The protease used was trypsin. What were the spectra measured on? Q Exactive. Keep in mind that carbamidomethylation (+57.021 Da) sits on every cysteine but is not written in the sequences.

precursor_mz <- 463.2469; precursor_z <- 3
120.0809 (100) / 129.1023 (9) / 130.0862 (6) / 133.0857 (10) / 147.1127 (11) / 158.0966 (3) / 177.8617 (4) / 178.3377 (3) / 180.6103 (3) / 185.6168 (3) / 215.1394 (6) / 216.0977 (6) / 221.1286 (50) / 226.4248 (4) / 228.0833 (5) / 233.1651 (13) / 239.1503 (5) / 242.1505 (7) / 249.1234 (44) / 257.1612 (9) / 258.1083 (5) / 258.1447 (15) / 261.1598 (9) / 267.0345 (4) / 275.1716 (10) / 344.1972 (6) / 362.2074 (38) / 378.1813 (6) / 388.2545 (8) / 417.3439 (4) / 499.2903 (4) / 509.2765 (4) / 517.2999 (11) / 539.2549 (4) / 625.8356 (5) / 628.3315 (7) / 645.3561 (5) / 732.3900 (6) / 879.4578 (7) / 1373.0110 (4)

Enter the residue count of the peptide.
It has 11 residues.

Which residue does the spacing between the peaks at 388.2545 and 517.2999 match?
Delta = 129.0454; match: glutamate (E) (residue mass 129.0426).

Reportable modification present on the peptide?
No modification to report.

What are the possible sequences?
TFLFFSQEIQK (99%)

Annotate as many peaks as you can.
imm. F: 120.0809
y1-H2O: 129.1023
y1-NH3: 130.0862
y1: 147.1127
int(SQ): 216.0977
a2: 221.1286
int(FL-CO): 233.1651
int(IQ): 242.1505
b2: 249.1234
y2-H2O: 257.1612
int(QE): 258.1083
y2-NH3: 258.1447
int(FL): 261.1598
y2: 275.1716
b3-H2O: 344.1972
b3: 362.2074
y3: 388.2545
y4-H2O: 499.2903
b4: 509.2765
y4: 517.2999
y5-NH3: 628.3315
y5: 645.3561
y6: 732.3900
y7: 879.4578

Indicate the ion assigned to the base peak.
The peak at m/z 120.0809 belongs to imm. F, i.e. the immonium ion of phenylalanine.

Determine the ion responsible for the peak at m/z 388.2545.
The ion y3 gives the peak at m/z 388.2545; it corresponds to the last 3 residues (IQK), charge 1+.

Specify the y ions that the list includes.
y1, y2, y3, y4, y5, y6 and y7.